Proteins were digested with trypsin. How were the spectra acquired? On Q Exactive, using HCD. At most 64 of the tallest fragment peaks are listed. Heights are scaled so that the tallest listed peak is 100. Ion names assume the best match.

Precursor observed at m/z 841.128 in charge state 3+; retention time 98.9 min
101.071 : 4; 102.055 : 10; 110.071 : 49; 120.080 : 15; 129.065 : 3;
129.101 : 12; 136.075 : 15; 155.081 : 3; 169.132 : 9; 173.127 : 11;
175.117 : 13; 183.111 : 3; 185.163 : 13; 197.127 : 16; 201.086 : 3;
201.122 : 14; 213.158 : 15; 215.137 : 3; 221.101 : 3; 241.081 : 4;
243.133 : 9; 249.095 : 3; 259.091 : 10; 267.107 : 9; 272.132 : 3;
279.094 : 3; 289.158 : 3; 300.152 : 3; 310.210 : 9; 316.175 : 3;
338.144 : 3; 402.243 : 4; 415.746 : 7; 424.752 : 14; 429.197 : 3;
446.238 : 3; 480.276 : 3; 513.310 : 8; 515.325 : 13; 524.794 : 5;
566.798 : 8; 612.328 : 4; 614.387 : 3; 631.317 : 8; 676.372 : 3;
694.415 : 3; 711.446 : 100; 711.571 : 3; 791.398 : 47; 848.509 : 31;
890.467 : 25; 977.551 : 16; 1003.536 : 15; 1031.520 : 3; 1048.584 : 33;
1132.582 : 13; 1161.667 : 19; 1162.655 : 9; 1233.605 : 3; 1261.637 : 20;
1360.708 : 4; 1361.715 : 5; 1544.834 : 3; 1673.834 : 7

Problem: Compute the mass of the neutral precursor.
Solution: The expression (m/z − 1.00728) × 3 evaluates to 2520.362 Da.

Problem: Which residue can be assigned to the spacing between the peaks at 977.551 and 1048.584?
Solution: They sit 71.033 apart, and that matches alanine (A) (residue mass 71.037).

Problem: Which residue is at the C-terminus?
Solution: R (arginine).

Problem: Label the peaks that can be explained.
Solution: {"y1 +R": 175.117, "y2 +N": 289.158, "y3 +L": 402.243, "y4 +L": 515.325, "y5 +V": 614.387, "y6 +P": 711.446, "y7 +H": 848.509, "y7++": 424.752, "y8 +E": 977.551, "y9 +A": 1048.584, "y9++": 524.794, "y10 +I": 1161.667, "b5": 513.310, "b6 +Y": 676.372, "b7 +D": 791.398, "b8 +V": 890.467, "b9 +L": 1003.536, "b10 +E": 1132.582, "b10++": 566.798, "b11 +E": 1261.637, "b11++": 631.317, "b12 +V": 1360.708, "b14 +IA": 1544.834, "y2-NH3": 272.132, "y6-NH3": 694.415, "y8-H2O++": 480.276, "int(PV-CO)": 169.132, "int(TV-CO)": 173.127, "int(TV-H2O)": 183.111, "int(VL-CO)": 185.163, "int(PV)": 197.127, "int(AE)": 201.086, "int(TV)": 201.122, "int(VL)": 213.158, "int(LE-CO)": 215.137, "int(EE-H2O)": 241.081, "int(LE)": 243.133, "int(EH-H2O)": 249.095, "int(EE)": 259.091, "int(EH)": 267.107, "int(YD)": 279.094, "int(PVL)": 310.210, "int(AEH)": 338.144, "imm(E)": 102.055, "imm(H)": 110.071, "imm(Y)": 136.075, "b12 isotope": 1361.715}

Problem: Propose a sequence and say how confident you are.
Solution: {"GRTVVYDVLEEVIAEHPVLLNR": "99%"}

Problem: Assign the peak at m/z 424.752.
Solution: What appears at m/z 424.752 is y7++, namely the last 7 residues (HPVLLNR), charge 2+.